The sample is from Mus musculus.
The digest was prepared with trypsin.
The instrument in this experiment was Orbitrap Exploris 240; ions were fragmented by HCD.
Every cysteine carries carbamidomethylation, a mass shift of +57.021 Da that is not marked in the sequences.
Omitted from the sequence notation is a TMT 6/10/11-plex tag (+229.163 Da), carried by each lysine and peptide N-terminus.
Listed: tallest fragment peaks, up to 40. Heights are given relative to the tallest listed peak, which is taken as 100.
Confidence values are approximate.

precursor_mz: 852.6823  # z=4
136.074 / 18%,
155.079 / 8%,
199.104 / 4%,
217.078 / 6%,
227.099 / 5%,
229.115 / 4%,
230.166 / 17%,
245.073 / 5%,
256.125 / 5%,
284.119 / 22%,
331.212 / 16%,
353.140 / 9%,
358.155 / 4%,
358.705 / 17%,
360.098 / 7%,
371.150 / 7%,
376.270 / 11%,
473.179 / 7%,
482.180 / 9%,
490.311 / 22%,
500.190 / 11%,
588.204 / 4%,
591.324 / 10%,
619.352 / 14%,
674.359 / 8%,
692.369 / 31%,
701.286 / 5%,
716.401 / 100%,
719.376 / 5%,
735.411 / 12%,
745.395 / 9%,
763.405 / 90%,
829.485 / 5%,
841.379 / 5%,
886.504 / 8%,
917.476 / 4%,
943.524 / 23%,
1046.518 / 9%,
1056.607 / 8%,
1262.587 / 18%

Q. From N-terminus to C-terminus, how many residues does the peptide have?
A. A total of 27 residues.

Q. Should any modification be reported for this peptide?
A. None to report.

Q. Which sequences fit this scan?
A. {"TPYTAPGESEILDLDDELYLGGLPENK": 0.99}

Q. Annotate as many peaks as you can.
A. 716.401 [y4], 763.405 [b5], 692.369 [b4], 943.524 [y7], 490.311 [y2], 284.119 [int. PGE], 136.074 [imm Y], 1262.587 [b10], 358.705 [y4^2+], 230.166 [cleaved tag], 331.212 [b1], 619.352 [y3], 735.411 [a5], 500.190 [int. PGESE], 376.270 [y1], 591.324 [b3], 745.395 [b5-18], 1046.518 [b8], 886.504 [y6], 1056.607 [y8], 674.359 [b4-18], 155.079 [int. PG], 360.098 [int. DDE], 473.179 [int. LDDE], 371.150 [int. PGES], 217.078 [int. ES], 245.073 [int. DE], 829.485 [y5], 227.099 [int. PE], 199.104 [int. PE-28], 358.155 [int. DEL], 917.476 [b7], 229.115 [int. LD]

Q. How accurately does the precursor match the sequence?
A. The deviation from the calculated m/z of 852.6932 is -12.8 ppm.

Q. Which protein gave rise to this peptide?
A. Neurexin-1 (Nrxn1, Q9CS84), residues 603 to 629.